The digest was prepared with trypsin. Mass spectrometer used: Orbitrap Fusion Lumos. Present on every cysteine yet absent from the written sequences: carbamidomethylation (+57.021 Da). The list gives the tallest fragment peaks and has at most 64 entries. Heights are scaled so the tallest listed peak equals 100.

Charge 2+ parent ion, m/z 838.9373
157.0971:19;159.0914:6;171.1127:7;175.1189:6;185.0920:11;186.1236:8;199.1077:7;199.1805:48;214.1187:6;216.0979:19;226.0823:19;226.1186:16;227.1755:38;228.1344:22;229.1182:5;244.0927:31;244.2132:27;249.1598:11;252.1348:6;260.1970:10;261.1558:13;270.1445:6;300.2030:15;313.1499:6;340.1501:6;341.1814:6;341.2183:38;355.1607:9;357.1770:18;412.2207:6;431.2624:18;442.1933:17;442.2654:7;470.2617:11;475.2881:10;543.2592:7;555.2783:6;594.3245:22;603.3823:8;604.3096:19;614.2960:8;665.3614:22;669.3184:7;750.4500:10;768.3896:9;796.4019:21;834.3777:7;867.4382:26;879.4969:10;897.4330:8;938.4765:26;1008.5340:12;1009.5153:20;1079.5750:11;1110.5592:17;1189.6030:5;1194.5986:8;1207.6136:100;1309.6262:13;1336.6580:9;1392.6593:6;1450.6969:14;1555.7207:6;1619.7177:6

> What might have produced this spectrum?
ILNEPTAAAMAYGLNK (very strong)

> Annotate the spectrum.
171.1127 internal GL; 199.1077 internal PT; 199.1805 a2; 214.1187 internal AAA; 216.0979 internal NE-CO; 226.0823 internal NE-H2O; 227.1755 b2; 228.1344 internal LN; 244.0927 internal NE; 252.1348 internal PTA-H2O; 261.1558 y2; 270.1445 internal PTA; 341.1814 internal PTAA; 341.2183 b3; 357.1770 internal LNE; 412.2207 internal PTAAA; 431.2624 y4; 442.2654 a4; 470.2617 b4; 543.2592 internal PTAAAM; 594.3245 y5; 604.3096 y12²⁺; 665.3614 y6; 796.4019 y7; 867.4382 y8; 938.4765 y9; 1009.5153 y10; 1110.5592 y11; 1189.6030 y12-H2O; 1207.6136 y12; 1336.6580 y13; 1450.6969 y14
Probable co-eluting peptide: SPQELNVEYM[+15.9949]DDAEEFKNTIK, charge 3, m/z 839.39; its peaks: 185.0920 b2; 260.1970 y2; 313.1499 b3; 442.1933 b4; 475.2881 y4; 555.2783 b5; 603.3823 y5; 669.3184 b6; 750.4500 y6; 768.3896 b7; 879.4969 y7; 897.4330 b8; 1008.5340 y8; 1079.5750 y9; 1194.5986 y10; 1309.6262 y11; 1619.7177 y13